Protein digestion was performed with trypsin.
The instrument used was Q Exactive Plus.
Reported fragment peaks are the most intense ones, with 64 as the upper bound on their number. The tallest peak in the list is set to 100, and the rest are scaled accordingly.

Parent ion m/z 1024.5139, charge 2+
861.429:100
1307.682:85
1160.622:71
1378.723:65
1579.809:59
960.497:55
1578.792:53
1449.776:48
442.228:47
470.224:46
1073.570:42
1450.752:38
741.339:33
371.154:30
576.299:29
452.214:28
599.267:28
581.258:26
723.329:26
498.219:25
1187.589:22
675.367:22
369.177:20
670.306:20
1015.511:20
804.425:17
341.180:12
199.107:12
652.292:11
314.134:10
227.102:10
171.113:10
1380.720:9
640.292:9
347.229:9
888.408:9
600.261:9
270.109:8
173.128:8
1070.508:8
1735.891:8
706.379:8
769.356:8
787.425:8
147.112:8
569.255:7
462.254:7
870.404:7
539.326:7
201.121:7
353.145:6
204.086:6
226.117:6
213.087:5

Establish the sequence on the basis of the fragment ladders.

The precursor at m/z 1024.5139 with charge 2+ has a neutral mass of 2047.013 Da.

Beginning at water plus a proton (19.018), read the y ions from the C-terminus:
y1 147.112: +128.094 = K
y3 347.229: +200.117 = a gap that may be L/I + S, or T + V (this step gives no order)
y4 462.254: +115.025 = D
y5 576.299: +114.045 = N
y6 675.367: +99.068 = V
y 861.429: +186.062 = a gap that may be W, or A + D, or E + G (this step gives no order)
y 960.497: +99.068 = V
y 1160.622: +200.125 = a gap that may be L/I + S, or T + V (this step gives no order)
y 1307.682: +147.060 = F
y 1378.723: +71.041 = A
y 1578.792: +200.069 = a gap that may be A + E (this step gives no order)
How far from the last y ion to MH+? 469.23 = residues left unassigned

Start at 1.007 (a proton) and follow the b series from the N-terminus:
b2 199.107: +198.100 = a gap that may be P + T (this step gives no order)
b3 314.134: +115.027 = D
b4 371.154: +57.020 = G
b5 470.224: +99.070 = V
b6 599.267: +129.043 = E
b7 670.306: +71.039 = A
b8 741.339: +71.033 = A
b9 888.408: +147.069 = F
b 1187.589: +299.181 = a gap that may be L/I + W (this step gives no order)

Result: <gap 198.100>DGVEAAF<gap 200.125>V<gap 186.062>VND<gap 200.117>K, incomplete where a mass is shown.

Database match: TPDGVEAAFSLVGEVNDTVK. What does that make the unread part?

198.100: TP, 198.100 by calculation
200.125: SL, 200.116 by calculation
186.062: GE, 186.064 by calculation
200.117: TV, 200.116 by calculation
Whole peptide: calculated 2047.011 Da, measured 2047.013.

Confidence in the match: 99%
Labelled peaks:
147.112	y1
347.229	y3
462.254	y4
576.299	y5
675.367	y6
861.429	y8
960.497	y9
1160.622	y11
1307.682	y12
1378.723	y13
1578.792	y15
199.107	b2
314.134	b3
371.154	b4
470.224	b5
599.267	b6
670.306	b7
741.339	b8
888.408	b9
1187.589	b12
353.145	b4-H2O
452.214	b5-H2O
581.258	b6-H2O
652.292	b7-H2O
723.329	b8-H2O
870.404	b9-H2O
1070.508	b11-H2O
171.113	a2
442.228	a5
1015.511	p-H2O^2+
173.128	internal SL-CO
201.121	internal SL
213.087	internal PD
270.109	internal PDG
369.177	internal PDGV
498.219	internal PDGVE
569.255	internal PDGVEA